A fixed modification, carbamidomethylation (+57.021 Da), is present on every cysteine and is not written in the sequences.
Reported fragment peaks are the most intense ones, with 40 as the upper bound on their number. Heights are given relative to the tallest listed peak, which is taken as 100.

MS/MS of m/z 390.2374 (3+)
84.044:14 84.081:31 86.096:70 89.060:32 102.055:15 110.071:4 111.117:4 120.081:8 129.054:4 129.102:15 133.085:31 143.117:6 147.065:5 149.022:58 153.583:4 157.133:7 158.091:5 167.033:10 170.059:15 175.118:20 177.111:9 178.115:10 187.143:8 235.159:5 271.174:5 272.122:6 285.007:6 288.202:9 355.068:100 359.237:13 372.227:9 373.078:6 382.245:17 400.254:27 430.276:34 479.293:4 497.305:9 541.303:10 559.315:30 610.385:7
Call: KAISPLEAAIR
Confidence: 0.99
Not ruled out: none in contention
PTMs: none
Elemental formula: C52H93N15O15
Monoisotopic mass: 1167.6976 Da
Matched intensity: 47%
Cleavages seen: 7 of 10
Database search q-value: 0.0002
Taxon: Nitrospira moscoviensis
Neutral mass: 1167.690 Da
Residues the ladder does not order: K1-S4
Peak annotations:
- E-H2O immonium, 84.044
- K-NH3 immonium, 84.081
- L/I immonium, 86.096
- E immonium, 102.055
- y1-NH3, 158.091
- y1, 175.118
- y2-NH3, 271.174
- int(EAA), 272.122
- y2, 288.202
- y3, 359.237
- b4-H2O, 382.245
- b4, 400.254
- y4, 430.276
- b5-H2O, 479.293
- b5, 497.305
- y5-H2O, 541.303
- y5, 559.315
- b6, 610.385

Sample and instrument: Taxonomy: Nitrospira moscoviensis. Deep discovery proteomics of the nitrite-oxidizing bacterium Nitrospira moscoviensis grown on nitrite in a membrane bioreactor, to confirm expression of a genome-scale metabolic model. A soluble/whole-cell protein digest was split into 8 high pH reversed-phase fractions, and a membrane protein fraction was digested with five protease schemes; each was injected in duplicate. Conditions of this sample: run type: fraction series; strain: M-1; genome: NZ_CP011801.1; material: cells; medium: NOB mineral salts medium with nitrite; setting: membrane bioreactor, steady state; extract: soluble protein fraction, high pH reversed-phase fractionated; fraction: high pH fraction 5. Digestion was done with trypsin. The mass spectrometer used for acquisition was Q Exactive.